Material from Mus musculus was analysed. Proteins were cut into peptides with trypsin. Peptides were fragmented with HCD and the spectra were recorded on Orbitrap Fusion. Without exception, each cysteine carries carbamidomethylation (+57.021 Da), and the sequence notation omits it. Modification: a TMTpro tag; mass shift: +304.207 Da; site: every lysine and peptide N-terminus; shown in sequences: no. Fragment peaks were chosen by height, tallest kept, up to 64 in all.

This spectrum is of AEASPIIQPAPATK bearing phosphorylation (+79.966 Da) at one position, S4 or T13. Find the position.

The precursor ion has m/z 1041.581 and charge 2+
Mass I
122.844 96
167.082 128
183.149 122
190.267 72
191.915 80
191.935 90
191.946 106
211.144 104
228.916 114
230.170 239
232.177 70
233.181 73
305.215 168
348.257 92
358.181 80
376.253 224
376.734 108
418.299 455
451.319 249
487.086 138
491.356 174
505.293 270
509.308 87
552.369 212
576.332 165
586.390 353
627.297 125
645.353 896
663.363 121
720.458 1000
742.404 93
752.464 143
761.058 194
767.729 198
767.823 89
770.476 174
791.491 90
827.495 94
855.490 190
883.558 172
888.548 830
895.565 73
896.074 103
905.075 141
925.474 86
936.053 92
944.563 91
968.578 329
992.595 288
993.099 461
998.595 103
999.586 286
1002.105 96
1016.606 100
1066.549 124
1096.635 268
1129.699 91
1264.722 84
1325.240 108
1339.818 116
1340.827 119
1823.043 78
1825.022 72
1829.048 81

Modification at S4 explains y2+ at 552.369, y4+ at 720.458 and y6+ at 888.548; modification at T13 does not. AEAS[Phospho]PIIQPAPATK, modified at S4.

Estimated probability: 99%
Interpreted peaks:
183.149,internal-PI-CO
211.144,internal-PI
305.215,cleaved tag
348.257,a1+
376.253,b1+
451.319,y1+
505.293,b2+
552.369,y2+
576.332,b3+
645.353,b4-H3PO4+
720.458,y4+
742.404,b5-H3PO4+
791.491,y5+
855.490,b6-H3PO4+
888.548,y6+
968.578,b7-H3PO4+
992.595,precursor-H3PO4++
993.099,precursor-H3PO4++ iso1
998.595,y7-H2O+
999.586,y7-NH3+
1016.606,y7+
1066.549,b7+
1096.635,b8-H3PO4+
1129.699,y8+
1264.722,b10-H3PO4+
1339.818,y10+
1340.827,y10+ iso1